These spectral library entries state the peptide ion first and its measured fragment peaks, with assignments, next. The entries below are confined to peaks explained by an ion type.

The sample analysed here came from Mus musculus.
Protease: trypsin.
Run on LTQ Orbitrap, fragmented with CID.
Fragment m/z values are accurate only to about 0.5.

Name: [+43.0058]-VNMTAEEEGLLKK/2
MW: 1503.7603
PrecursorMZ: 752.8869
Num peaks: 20
388.06 137 b3+ or y3+
471.05 64 b4-H2O+
489.14 69 b4+
542.00 119 b5-H2O+
558.40 122 y5+
624.72 127 y11++
671.25 37 b6-H2O+
682.12 460 y12++
687.47 79 y6+
744.17 999 parent-H2O++
816.47 93 y7+
817.57 55 y7+ 13C
927.51 37 y8-H2O+
945.46 169 y8+
946.32 58 y8+ 13C
1004.16 99 b9+
1016.42 149 y9+
1017.42 100 y9+ 13C
1117.42 251 y10+ or b10+
1248.59 55 y11+
Estimated probability: 0.85

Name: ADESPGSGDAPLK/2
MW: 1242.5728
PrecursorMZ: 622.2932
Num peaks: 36
187.07 47 b2+
316.00 71 b3+
339.19 19 y3-H2O+
357.23 122 y3+
358.23 16 y3+ 13C
385.09 105 b4-H2O+
403.15 232 b4+
404.23 18 b4+ 13C
421.28 67 y9++
428.32 124 y4+
429.42 26 y4+ 13C
464.83 31 y10++
500.20 21 b5+
529.30 92 y11++ or a6+
543.29 48 y5+
557.24 18 b6+
600.34 116 y6+
601.39 48 y6+ 13C
613.13 517 parent-H2O++
644.19 43 b7+
687.34 41 y7+
744.43 51 y8+
798.29 64 b9-H2O+
799.40 19 b9-H2O+ 13C
816.27 53 b9+
823.45 16 y9-H2O+
841.35 999 y9+
842.46 327 y9+ 13C
869.25 33 b10-H2O+
870.21 23 b10-H2O+ 13C
887.34 57 b10+
888.32 20 b10+ 13C
928.43 188 y10+
929.56 90 y10+ 13C
1097.51 37 b12+
1098.38 27 b12+ 13C
Estimated probability: 0.99